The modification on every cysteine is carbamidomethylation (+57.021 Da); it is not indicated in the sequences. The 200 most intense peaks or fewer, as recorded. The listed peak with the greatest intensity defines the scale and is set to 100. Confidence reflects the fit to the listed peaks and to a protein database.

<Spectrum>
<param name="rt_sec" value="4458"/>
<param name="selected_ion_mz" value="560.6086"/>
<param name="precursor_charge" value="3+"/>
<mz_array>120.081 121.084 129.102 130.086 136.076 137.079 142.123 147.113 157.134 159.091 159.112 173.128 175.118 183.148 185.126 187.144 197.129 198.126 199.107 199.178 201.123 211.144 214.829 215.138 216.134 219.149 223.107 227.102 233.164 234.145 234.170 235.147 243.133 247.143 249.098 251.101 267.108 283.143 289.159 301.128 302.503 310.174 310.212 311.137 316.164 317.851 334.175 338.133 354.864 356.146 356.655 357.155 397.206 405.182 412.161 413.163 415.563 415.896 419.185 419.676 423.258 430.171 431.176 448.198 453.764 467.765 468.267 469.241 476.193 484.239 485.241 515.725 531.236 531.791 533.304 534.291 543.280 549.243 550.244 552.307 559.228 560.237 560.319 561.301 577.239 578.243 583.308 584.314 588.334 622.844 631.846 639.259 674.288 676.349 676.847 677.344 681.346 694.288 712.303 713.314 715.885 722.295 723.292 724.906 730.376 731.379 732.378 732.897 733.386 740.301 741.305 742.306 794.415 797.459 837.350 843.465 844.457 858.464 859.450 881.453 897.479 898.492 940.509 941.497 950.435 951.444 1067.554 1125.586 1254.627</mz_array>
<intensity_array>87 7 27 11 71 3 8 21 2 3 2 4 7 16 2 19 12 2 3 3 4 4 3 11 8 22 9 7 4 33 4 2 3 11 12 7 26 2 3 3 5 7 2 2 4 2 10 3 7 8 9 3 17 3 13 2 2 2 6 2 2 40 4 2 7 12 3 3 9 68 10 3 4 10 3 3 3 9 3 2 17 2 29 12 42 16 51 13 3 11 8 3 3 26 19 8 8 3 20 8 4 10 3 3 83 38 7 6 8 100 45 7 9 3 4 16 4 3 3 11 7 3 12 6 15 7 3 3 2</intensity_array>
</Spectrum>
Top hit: EHYFYPLFVSYSK (confident)
Modifications: none | Explained intensity: 70% | From protein: Leucine-rich PPR motif-containing protein, mitochondrial (A0A7M7LV84) | Position in protein: 428-440 | Organism: Nasonia vitripennis | Observed mass: 1678.804 Da | Order not fixed by the main ion series: E1-H2
Peak annotations: 740.301 (b5); 120.081 (Imm-F); 730.376 (y6); 136.076 (Imm-Y); 484.239 (y4); 583.308 (y5); 741.305 (b5 iso1); 577.239 (b4); 430.171 (b3); 731.379 (y6 iso1); 234.145 (y2); 129.102 (y1-H2O); 267.108 (b2); 219.149 (int. FV-CO); 147.113 (y1); 712.303 (a5); 397.206 (y3); 183.148 (int. PL-CO); 578.243 (b4 iso1); 843.465 (y7); 950.435 (b7); 584.314 (y5 iso1); 412.161 (b3-H2O); 249.098 (b2-H2O); 940.509 (y8); 247.143 (int. FV); 130.086 (y1-NH3); 334.175 (int. FVS); 722.295 (b5-H2O); 485.241 (y4 iso1); 223.107 (int. SY-CO); 549.243 (a4); 216.134 (y2-H2O); 951.444 (b7 iso1); 732.378 (y6 iso2); 742.306 (b5 iso2); 251.101 (int. SY); 121.084 (Imm-F iso1); 419.185 (b6++); 431.176 (b3 iso1); 837.350 (b6); 211.144 (int. PL); 316.164 (int. FVS-H2O); 199.107 (y3++); 137.079 (Imm-Y iso1); 301.128 (int. HY); 723.292 (b5-H2O iso1); 543.280 (y9-H2O++); 550.244 (a4 iso1); 338.133 (int. SYS); 235.147 (y2 iso1); 448.198 (int. HYF); 311.137 (int. YF); 283.143 (int. YF-CO); 413.163 (b3-H2O iso1)

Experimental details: Sample organism: Nasonia vitripennis. Digest: trypsin. Instrument: Q Exactive HF.